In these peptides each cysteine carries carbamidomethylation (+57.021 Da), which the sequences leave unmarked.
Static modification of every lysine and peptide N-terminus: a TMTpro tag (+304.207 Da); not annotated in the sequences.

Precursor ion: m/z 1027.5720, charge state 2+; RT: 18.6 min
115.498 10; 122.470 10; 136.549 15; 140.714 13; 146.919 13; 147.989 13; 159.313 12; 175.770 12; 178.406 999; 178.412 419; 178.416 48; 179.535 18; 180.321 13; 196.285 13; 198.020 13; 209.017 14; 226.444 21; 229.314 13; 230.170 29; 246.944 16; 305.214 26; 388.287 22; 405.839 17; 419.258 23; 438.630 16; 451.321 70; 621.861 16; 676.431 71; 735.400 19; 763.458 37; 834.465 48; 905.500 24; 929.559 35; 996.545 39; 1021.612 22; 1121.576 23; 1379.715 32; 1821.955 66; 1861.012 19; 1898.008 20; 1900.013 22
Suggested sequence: NGSTAVAESVASPQK, 90%
Elemental formula: C75[13C]14H150N20[15N]4O30
Calculated monoisotopic mass: 2053.1301 Da
Mass error: -0.3 ppm
Explained intensity: 14%
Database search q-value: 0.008
Measured neutral mass: 2053.129 Da
Fragment ions: intact tag (305.214), b1 (419.258), y1 (451.321), y3 (676.431), b5 (735.400), y4 (763.458), b6 (834.465), b7 (905.500), b9 (1121.576)

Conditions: The biological material was derived from Homo sapiens. Proteins were digested with trypsin. Acquisition: HCD on Orbitrap Fusion Lumos.